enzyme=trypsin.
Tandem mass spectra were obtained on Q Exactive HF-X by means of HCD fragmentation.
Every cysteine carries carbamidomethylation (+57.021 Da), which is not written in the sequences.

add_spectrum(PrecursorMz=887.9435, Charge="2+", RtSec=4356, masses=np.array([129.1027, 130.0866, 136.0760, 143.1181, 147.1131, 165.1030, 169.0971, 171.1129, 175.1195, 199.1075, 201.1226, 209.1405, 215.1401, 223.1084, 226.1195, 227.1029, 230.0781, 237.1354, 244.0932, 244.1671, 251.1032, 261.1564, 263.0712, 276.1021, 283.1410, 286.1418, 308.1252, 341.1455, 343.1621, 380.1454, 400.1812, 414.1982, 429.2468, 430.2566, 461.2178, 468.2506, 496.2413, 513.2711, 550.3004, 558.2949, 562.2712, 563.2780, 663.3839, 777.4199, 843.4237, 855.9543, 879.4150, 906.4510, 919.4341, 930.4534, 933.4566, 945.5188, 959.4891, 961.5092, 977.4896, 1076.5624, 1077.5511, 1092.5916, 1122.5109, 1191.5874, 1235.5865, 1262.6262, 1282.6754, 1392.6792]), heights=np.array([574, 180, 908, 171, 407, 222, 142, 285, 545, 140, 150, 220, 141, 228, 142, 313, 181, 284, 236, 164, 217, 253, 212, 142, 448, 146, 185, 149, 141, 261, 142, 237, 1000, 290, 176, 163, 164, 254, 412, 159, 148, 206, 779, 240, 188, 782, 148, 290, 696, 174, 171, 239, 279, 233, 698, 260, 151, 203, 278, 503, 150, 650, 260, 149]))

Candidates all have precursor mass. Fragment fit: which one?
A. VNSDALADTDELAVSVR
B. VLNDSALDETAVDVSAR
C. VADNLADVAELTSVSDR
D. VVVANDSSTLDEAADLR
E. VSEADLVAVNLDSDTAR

VADNLADVAELTSVSDR (C). Matched b and y ions stand at 1 for A, 1 for B, 12 for C, 1 for D and 1 for E.

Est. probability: 0.99
Fragment assignments:
175.1195 → y1 +R
563.2780 → y5
777.4199 → y7 +LT
906.4510 → y8 +E
977.4896 → y9 +A
1076.5624 → y10 +V
1191.5874 → y11 +D
1262.6262 → y12 +A
171.1129 → b2 +VA
286.1418 → b3 +D
400.1812 → b4 +N
513.2711 → b5 +L
959.4891 → y9-H2O
496.2413 → b5-NH3
143.1181 → a2
343.1621 → internal DNL
414.1982 → internal ADNL